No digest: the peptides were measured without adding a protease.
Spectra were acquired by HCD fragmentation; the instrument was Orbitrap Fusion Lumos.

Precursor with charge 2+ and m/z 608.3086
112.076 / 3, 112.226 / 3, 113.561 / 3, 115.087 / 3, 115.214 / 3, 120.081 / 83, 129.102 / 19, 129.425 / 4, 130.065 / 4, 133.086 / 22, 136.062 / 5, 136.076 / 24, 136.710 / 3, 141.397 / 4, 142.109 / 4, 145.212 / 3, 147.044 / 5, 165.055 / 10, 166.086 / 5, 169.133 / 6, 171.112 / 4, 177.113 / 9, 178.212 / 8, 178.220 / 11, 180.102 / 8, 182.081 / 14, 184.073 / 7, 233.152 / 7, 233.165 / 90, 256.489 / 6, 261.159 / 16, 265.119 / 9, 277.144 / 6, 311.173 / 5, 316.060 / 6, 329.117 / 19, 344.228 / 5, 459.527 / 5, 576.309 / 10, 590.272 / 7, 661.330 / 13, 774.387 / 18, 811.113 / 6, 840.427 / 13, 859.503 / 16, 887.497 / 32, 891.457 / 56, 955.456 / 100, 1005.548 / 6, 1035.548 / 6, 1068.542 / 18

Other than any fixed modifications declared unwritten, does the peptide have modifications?
Yes, the following: oxidation on M8.

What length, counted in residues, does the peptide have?
9 residues.

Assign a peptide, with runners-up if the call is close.
FIDERLLM(+15.99)Y
Probability: 0.99

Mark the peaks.
| m/z | ion |
|---|---|
| 955.456 | y7 |
| 233.165 | a2 |
| 120.081 | imm. F |
| 891.457 | y7-CH4SO |
| 887.497 | b7 |
| 136.076 | imm. Y |
| 329.117 | y2 |
| 1068.542 | y8 |
| 261.159 | b2 |
| 859.503 | a7 |
| 182.081 | y1 |
| 840.427 | y6 |
| 661.330 | b5 |
| 576.309 | parent-CH4SO^2 |
| 265.119 | y2-CH4SO |